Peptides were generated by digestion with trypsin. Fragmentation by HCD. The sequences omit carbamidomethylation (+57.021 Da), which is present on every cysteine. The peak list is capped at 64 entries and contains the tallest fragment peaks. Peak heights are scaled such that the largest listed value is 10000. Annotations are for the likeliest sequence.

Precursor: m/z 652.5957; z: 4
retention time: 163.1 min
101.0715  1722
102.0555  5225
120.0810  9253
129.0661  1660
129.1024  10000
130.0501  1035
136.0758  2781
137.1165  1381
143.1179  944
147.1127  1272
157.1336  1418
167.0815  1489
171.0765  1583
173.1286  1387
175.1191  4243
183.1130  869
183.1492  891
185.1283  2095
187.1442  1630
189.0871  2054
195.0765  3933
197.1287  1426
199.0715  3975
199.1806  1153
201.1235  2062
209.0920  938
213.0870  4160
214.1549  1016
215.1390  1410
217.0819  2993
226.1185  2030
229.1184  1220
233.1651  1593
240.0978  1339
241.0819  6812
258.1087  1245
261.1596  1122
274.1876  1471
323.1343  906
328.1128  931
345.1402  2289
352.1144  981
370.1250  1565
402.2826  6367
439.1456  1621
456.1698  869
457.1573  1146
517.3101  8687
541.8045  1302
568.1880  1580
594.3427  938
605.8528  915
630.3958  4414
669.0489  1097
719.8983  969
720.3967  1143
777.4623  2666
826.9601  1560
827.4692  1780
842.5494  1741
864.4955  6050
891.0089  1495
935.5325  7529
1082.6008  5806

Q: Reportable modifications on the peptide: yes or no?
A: Yes, this peptide carries cyclisation to pyroglutamate on the N-terminus.

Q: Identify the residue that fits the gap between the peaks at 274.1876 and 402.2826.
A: Spacing 128.0950 -> lysine (K), residue mass 128.0950.

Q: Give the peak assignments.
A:
- 175.1191: y1 +R
- 274.1876: y2 +V
- 402.2826: y3 +K
- 517.3101: y4 +D
- 630.3958: y5 +I
- 777.4623: y6 +F
- 864.4955: y7 +S
- 935.5325: y8 +A
- 1082.6008: y9 +F
- 541.8045: y9^2
- 605.8528: y10^2 +K
- 719.8983: y12^2 +NN
- 826.9601: y14^2 +TL
- 891.0089: y15^2 +K
- 594.3427: y15^3
- 241.0819: b2 +(-17.03)-QE
- 370.1250: b3 +E
- 457.1573: b4 +S
- 352.1144: b3-18
- 439.1456: b4-18
- 568.1880: b5-18
- 213.0870: a2
- 187.1442: int. TL-28
- 189.0871: int. ES-28
- 197.1287: int. TL-18
- 199.0715: int. ES-18
- 201.1235: int. ID-28
- 215.1390: int. TL
- 217.0819: int. ES
- 229.1184: int. ID
- 233.1651: int. FI-28
- 240.0978: int. EQ-18
- 258.1087: int. EQ
- 261.1596: int. FI
- 345.1402: int. SEQ
- 101.0715: imm Q
- 102.0555: imm E
- 120.0810: imm F
- 720.3967: y12^2 iso1
- 827.4692: y14^2 iso1

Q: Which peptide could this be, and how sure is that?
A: (-17.03)-QEESEQIKTLNNKFASFIDKVR [99%]

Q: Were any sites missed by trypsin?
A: Number missed: 3, directly after K8, K13 and K20.

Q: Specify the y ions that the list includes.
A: y1, y2, y3, y4, y5, y6, y7, y8, y9, y10, y12, y14 and y15.

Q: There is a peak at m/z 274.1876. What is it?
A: The signal at m/z 274.1876 is annotated y2: the last 2 residues (VR), charge 1+.

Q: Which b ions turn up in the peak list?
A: b2, b3 and b4.